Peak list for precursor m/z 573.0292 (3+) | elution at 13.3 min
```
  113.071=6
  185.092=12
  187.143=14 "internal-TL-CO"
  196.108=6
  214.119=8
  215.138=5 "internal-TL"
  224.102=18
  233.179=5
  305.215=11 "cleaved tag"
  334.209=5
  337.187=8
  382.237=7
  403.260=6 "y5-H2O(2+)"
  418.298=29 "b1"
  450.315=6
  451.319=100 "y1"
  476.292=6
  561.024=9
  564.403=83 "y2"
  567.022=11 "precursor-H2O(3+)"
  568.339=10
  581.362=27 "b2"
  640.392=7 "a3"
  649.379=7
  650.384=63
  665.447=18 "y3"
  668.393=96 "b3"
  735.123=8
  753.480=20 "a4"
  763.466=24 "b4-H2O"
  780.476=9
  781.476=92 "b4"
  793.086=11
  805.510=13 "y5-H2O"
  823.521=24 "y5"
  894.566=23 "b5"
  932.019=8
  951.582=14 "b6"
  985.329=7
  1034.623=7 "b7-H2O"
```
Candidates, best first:
* [TMTpro]-LYSILGTTLK[TMTpro] [99%]
Modified residues: a TMTpro tag on the N-terminus and a TMTpro tag on K10
Calculated monoisotopic mass: 1716.0683 Da
Error: -1.4 ppm
Explained intensity: 74%
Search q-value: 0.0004
Taxon: Homo sapiens
Order not shown by the fragments: none

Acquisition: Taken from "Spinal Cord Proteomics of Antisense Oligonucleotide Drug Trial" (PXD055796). The sample analysed here came from Homo sapiens. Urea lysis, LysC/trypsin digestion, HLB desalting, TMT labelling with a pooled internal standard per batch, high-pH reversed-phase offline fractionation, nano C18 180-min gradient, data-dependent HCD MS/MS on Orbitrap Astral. The sample: run type: fraction series; material: spinal cord tissue; extract: high-pH reversed-phase peptide fraction; fraction: 55. The digestion used trypsin. MS instrument: Orbitrap Astral | fragmentation: HCD.